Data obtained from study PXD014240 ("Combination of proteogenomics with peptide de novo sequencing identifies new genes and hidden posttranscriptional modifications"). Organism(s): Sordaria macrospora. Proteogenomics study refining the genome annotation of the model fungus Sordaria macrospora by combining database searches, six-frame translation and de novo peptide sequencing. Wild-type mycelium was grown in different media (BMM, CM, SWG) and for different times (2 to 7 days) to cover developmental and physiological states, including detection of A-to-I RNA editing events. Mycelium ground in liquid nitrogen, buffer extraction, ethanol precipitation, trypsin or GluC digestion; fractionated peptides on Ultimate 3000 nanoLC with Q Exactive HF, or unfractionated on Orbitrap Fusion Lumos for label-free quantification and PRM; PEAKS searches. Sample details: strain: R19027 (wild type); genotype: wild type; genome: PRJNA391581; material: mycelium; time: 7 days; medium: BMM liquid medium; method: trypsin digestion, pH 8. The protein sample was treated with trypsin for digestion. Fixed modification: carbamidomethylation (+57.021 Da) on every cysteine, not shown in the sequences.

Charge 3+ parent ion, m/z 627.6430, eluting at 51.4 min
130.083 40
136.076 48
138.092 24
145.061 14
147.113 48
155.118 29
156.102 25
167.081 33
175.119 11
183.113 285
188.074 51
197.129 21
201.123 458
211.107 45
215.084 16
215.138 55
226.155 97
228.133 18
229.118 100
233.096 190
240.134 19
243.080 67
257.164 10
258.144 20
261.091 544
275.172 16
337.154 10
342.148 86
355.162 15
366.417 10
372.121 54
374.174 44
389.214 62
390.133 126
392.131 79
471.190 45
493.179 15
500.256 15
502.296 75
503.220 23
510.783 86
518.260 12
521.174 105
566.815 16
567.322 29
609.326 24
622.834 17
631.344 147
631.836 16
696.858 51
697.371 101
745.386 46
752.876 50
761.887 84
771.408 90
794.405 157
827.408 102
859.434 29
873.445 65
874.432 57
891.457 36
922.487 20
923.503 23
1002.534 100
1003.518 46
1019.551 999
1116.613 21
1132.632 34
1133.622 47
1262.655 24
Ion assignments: imm Y at 136.08 | y(2)^2 at 138.09 | y(1) at 147.11 | a(2) at 201.12 | b(2)-H2O at 211.11 | int(PK) at 226.16 | int(LN) at 228.13 | b(2) at 229.12 | int(ME-CO) at 233.10 | int(ME-H2O) at 243.08 | y(2)-NH3 at 258.14 | int(ME) at 261.09 | y(2) at 275.17 | b(3)-H2O at 342.15 | int(EME-H2O) at 372.12 | int(MEI) at 374.17 | y(3) at 389.21 | int(EME) at 390.13 | int(MEM) at 392.13 | b(4)-H2O at 471.19 | y(4) at 502.30 | int(EMEI) at 503.22 | int(PKYE) at 518.26 | int(MEME) at 521.17 | y(9)^2 at 566.82 | y(10)-NH3^2 at 622.83 | y(5) at 631.34 | y(11)^2 at 696.86 | int(PKYELN) at 745.39 | y(12)-NH3^2 at 752.88 | y(6) at 794.41 | y(7) at 922.49 | y(8)-NH3 at 1002.53 | y(8) at 1019.55 | y(9) at 1132.63
Peptide: EVMEMEIPKYELNQK, probability 99%
PTMs: none
Molecular formula: C82H133N19O27S2
Precursor error: +0.6 ppm
Intensity explained: 72%
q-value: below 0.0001
Source protein: Pyruvate decarboxylase (SMACR_04539, A0A8S8ZR47)
Protein positions: 198-212
Species: Sordaria macrospora
Precursor neutral mass: 1879.907 Da
Order not fixed by the main ion series: E1-V2, M3-E4, M5-E6